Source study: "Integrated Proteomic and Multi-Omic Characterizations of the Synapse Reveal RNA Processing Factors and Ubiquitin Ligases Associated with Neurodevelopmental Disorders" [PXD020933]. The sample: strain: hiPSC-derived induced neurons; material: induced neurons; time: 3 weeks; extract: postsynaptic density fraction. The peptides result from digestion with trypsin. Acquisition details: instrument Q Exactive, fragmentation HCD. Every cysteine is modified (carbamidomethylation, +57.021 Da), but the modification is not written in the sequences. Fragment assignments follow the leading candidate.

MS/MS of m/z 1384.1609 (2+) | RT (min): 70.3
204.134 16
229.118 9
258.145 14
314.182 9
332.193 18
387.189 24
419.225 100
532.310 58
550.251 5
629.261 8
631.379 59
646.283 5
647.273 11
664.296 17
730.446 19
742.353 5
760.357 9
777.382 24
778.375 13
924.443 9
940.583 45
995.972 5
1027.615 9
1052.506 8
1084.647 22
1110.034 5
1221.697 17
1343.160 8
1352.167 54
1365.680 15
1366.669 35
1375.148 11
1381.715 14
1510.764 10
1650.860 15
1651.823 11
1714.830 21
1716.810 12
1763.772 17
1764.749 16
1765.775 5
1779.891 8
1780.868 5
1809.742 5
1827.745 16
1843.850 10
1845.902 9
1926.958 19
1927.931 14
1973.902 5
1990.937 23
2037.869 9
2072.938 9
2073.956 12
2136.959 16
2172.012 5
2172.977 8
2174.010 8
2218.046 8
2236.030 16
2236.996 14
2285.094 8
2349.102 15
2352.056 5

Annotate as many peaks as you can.
204.134,y2 +GK
332.193,y3 +Q
419.225,y4 +S
532.310,y5 +I
631.379,y6 +V
730.446,y7 +V
940.583,y9 +PL
1027.615,y10 +S
1084.647,y11 +G
1221.697,y12 +H
1381.715,y13 +C
1510.764,y14 +E
1714.830,y16 +GM[+15.9949]
1843.850,y17 +E
1990.937,y18 +F
995.972,y18++
1052.506,y19++ +I
2218.046,y20 +N
258.145,b3 +SAV
387.189,b4 +E
550.251,b5 +Y
664.296,b6 +N
777.382,b7 +I
924.443,b8 +F
1827.745,b16
2037.869,b18 +PL
2136.959,b19 +V
2236.030,b20 +V
2349.102,b21 +I
314.182,y3-H2O
1973.902,y18-NH3
646.283,b6-H2O
647.273,b6-NH3
760.357,b7-NH3
1809.742,b16-H2O
2072.938,b19-CH4SO
2172.012,b20-CH4SO
2285.094,b21-CH4SO
1352.167,precursor-CH4SO++
1375.148,precursor-H2O++
229.118,internal VE
2073.956,b19-CH4SO 13C

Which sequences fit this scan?
  SAVEYNIFEGM[+15.9949]ECHGSPLVVISQGK - 0.99

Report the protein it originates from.
Dihydropyrimidinase-related protein 1 (CRMP1, Q14194, Homo sapiens), residues 427 to 451.

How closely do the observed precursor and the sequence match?
We calculate m/z 1384.1569, so the error is +2.9 ppm.